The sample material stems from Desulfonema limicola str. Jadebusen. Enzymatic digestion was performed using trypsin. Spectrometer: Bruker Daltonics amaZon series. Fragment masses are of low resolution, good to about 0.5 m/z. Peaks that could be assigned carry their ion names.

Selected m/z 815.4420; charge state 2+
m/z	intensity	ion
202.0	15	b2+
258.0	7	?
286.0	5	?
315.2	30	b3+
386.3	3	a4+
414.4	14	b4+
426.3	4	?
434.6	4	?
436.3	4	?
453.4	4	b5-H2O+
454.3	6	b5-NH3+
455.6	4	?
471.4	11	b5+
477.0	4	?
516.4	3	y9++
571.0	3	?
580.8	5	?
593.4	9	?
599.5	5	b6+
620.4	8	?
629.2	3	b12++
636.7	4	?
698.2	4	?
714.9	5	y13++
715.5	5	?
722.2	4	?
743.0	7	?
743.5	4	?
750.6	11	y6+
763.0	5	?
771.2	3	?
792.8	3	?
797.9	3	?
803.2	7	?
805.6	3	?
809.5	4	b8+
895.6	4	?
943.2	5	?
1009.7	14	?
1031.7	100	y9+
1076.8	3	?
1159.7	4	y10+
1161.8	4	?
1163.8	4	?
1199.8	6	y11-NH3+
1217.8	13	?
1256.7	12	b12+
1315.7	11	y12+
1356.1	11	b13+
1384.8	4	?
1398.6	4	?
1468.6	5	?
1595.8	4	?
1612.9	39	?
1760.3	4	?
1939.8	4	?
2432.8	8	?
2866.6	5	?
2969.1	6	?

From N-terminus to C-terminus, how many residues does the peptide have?
The peptide has 15 residues.

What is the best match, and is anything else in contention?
{"SNIVGKPIANMMVQK": 0.99}

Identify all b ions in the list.
b2, b3, b4, b5, b6, b8, b12 and b13.

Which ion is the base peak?
The identity of the m/z 1031.7 peak is y9+: the last 9 residues (PIANMMVQK), charge 1+.

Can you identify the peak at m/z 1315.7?
m/z 1315.7 is due to y12+, that is, the last 12 residues (VGKPIANMMVQK), charge 1+.